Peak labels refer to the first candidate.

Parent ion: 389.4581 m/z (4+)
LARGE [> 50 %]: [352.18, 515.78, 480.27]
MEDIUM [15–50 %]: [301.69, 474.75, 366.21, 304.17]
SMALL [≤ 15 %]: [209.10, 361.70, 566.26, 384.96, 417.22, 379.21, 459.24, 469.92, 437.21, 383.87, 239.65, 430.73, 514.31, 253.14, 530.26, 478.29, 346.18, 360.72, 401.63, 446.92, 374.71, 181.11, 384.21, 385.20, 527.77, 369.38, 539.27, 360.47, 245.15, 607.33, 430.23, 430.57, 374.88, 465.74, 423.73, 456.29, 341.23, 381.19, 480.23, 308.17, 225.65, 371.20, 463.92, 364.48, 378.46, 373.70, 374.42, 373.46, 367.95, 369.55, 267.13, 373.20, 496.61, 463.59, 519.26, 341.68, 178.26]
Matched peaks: {"y2 +TF": 267.13, "y6++": 361.70, "y8++ +PE": 474.75, "y9++ +E": 539.27, "b3 +RAL": 341.23, "b4 +H": 478.29, "b4++": 239.65, "b5 +E": 607.33, "b5++": 304.17, "b7++ +PE": 417.22, "b11+++": 430.23, "b12+++ +T": 463.92, "y8-H2O++": 465.74, "y9-H2O++": 530.26, "b8-NH3++": 437.21, "precursor-H2O++++": 384.96, "precursor-NH3++++": 385.20, "b11+++ iso1": 430.57}
Best candidate: RALHEPEGRNKTF
Reliability: 0.99
Modifications: none; Monoisotopic mass: 1553.8063 Da; Error: -1.9 ppm; Explained intensity: 22%; Cleavages seen: 6 of 12; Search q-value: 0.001; From protein: NAD(P)-binding domain-containing protein (CHLRE_13g578650v5, A0A2K3D072); Position in protein: 558-570; Taxon: Chlamydomonas reinhardtii; Measured neutral mass: 1553.803 Da; Residues whose order the peaks leave open: R1-L3, P6-E7, G8-K11

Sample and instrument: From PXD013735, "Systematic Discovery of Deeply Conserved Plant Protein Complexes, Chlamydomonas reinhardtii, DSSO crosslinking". Sample species: Chlamydomonas reinhardtii. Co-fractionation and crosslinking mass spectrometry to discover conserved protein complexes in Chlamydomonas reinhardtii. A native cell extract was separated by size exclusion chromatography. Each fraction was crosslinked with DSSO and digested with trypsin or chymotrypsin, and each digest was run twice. Enzyme: chymotrypsin. The instrument in this experiment was Orbitrap Fusion Lumos; ions were fragmented by CID.